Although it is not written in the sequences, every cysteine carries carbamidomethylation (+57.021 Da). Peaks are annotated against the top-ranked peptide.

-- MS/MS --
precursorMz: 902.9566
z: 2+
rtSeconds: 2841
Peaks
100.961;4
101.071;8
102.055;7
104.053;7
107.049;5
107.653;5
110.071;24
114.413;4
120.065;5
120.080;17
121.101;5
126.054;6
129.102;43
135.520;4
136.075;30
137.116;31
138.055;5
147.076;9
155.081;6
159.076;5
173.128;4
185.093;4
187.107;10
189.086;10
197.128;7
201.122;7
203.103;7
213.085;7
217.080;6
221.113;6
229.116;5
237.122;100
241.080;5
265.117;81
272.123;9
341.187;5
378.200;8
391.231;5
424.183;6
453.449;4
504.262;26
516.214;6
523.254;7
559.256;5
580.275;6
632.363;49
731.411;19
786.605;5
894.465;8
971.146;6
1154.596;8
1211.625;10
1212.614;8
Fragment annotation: y(1) +T at 120.065; y(2) +T at 221.113; y(5) +PVS at 504.262; y(6) +K at 632.363; y(10) at 1154.596; y(11) +G at 1211.625; b(2) +TY at 265.117; b(3) +L at 378.200; y(1)-18 at 102.055; y(2)-18 at 203.103; a(2) at 237.122; internal-GP at 155.081; internal-LS-28 at 173.128; internal-VS at 187.107; internal-ST at 189.086; internal-PV at 197.128; internal-LS at 201.122; internal-SE at 217.080; internal-YVK at 391.231; internal-PYY at 424.183; internal-PYYV at 523.254; Imm-Y at 136.075
Possible peptides:
* TYLSEGPYYVKPVSTT, fairly confident, 90%
Mods: none | Formula: C84H125N17O27 | Bonds covered: 8 of 15 | Neutral mass: 1803.899 Da | Order not shown by the fragments: T1-Y2, S4-E5, P7-V10, P12-S14

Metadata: Organism(s): Homo sapiens. SILAC-labelled cell lysates mixed, limited proteolysis with proteinase K followed by trypsin (double digestion) or trypsin only (single digestion); bottom-up LC-MS/MS on a Q Exactive, three technical injections per biological replicate. Conditions of this sample: material: cell lysate; method: SILAC, Q Exactive; silac pair: MCF-10A vs MCF-7. These are HCD spectra.